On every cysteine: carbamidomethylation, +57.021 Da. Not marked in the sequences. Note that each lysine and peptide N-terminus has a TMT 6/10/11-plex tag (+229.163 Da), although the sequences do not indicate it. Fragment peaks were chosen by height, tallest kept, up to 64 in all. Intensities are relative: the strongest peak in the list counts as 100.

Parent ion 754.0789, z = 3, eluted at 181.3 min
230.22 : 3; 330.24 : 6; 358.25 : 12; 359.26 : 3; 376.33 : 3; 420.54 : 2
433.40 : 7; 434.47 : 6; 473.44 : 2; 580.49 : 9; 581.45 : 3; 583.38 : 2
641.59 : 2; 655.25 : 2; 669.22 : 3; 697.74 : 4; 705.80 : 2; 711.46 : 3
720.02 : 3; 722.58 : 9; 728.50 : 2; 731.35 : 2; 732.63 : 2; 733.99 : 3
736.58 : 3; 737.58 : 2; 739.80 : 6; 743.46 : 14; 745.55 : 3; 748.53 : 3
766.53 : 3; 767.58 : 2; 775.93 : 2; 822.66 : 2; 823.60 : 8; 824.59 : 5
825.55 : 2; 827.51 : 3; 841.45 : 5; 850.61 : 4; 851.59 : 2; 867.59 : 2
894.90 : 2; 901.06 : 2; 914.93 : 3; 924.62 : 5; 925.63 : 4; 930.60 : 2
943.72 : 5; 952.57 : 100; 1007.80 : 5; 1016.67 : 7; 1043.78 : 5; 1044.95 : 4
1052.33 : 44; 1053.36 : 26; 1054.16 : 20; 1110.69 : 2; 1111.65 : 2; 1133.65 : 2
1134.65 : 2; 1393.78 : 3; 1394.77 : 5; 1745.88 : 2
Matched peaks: 376.33 (y1 +K); 433.40 (y2 +G); 580.49 (y3 +F); 766.53 (y4 +W); 823.60 (y5 +G); 924.62 (y6 +T); 1110.69 (y7 +W); 1393.78 (y9 +PW); 697.74 (y9^2); 358.25 (b1 +Q); 583.38 (b3 +PQ); 711.46 (b4 +Q); 867.59 (b5 +R); 669.22 (b8^2 +PWW); 850.61 (b5-17); 330.24 (a1); 359.26 (b1 isotope); 581.45 (y3 isotope); 824.59 (y5 isotope); 851.59 (b5-17 isotope); 925.63 (y6 isotope)
Peptide: QPQQRPWWTGWFGK (prob. 0.99)
Modified residues: only the fixed ones; Molecular formula: C103[13C]8H156N26[15N]2O23; Precursor error: +1.8 ppm; Matched intensity: 22%; Bonds covered: 11 of 13; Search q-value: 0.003; Precursor neutral mass: 2259.215 Da; Stretches of unproven order: P2-Q3, P6-W7

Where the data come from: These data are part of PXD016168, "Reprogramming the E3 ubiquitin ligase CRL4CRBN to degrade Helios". Source species: Homo sapiens. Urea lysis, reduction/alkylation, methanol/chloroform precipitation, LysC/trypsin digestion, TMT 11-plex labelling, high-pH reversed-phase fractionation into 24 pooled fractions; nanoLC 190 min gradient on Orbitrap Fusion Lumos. Recorded for this sample: run type: fraction series; strain: Jurkat; material: cells; health: T-cell acute lymphoblastic leukemia cell line; time: 4 hours; tmt channels: vehicle (DMSO) x3, ALV1 1 µM, ALV2 1 µM; fraction: 22. Protein cleavage by trypsin. Recorded with CID fragmentation (instrument: Orbitrap Fusion Lumos). Expect fragment mass errors of up to 0.5 m/z.